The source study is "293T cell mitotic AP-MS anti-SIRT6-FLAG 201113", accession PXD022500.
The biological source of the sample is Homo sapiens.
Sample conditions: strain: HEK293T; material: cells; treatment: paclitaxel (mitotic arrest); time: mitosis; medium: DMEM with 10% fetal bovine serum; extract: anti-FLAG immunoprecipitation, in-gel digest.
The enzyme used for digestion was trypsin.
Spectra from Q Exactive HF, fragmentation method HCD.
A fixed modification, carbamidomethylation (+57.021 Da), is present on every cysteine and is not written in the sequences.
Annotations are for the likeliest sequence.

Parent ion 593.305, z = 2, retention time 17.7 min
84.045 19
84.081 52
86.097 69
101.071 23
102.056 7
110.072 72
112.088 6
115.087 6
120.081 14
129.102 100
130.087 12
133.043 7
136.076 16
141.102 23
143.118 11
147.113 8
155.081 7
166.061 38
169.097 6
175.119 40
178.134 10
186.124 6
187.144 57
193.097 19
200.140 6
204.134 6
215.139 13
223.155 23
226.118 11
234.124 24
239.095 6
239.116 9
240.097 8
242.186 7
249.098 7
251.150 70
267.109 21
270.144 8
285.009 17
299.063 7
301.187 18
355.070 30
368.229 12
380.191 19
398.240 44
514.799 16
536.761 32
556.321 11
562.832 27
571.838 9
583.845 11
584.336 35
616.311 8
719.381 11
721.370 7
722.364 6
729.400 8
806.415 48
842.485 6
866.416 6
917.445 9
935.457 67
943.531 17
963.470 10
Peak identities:
ion	m/z
y1 +R	175.119
y5	556.321
y6 +Y	719.381
y7 +S	806.415
y8 +E	935.457
y9++ +H	536.761
b2 +LH	251.150
b3 +E	380.191
y3-NH3	368.229
y8-H2O	917.445
a2	223.155
immonium E-H2O	84.045
immonium L/I	86.097
immonium E	102.056
immonium H	110.072
immonium R-NH3	112.088
immonium Y	136.076
Sequence: LHESYGNPLR
Match confidence: 99%
Other contenders: none in contention
Calculated monoisotopic mass: 1184.5938 Da | Bonds covered: 6 of 9 | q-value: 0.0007 | From protein: YEATS domain-containing protein 4 (YEATS4, O95619) | Location: 70-79 | Organism: Homo sapiens | Residues the ladder does not order: G6-L9